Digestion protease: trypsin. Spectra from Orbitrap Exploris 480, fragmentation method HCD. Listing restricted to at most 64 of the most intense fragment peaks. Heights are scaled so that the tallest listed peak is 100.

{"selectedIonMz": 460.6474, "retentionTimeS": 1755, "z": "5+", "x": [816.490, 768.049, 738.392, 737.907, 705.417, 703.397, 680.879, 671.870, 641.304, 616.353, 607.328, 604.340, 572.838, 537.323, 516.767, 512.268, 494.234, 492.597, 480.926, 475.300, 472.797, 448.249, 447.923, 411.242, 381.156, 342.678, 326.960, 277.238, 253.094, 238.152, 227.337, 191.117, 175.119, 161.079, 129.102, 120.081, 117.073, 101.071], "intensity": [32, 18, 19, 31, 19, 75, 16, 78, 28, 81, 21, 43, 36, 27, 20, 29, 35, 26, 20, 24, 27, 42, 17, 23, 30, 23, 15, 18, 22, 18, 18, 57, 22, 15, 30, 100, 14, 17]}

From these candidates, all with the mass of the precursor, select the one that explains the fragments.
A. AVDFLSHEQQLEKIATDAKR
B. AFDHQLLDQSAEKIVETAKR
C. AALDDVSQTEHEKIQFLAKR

Answer: B (AFDHQLLDQSAEKIVETAKR). Number of matched b and y ions: 2 for A, 12 for B and 1 for C.

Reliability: 0.99
Fragment assignments: 175.119 [y1], 475.300 [y4], 238.152 [y4(2+)], 604.340 [y5], 703.397 [y6], 816.490 [y7], 472.797 [y8(2+)], 537.323 [y9(2+)], 572.838 [y10(2+)], 616.353 [y11(2+)], 411.242 [y11(3+)], 737.907 [y13(2+)], 671.870 [y12-NH3(2+)], 191.117 [a2], 253.094 [DH internal], 494.234 [DHQL internal], 101.071 [imm. Q], 120.081 [imm. F]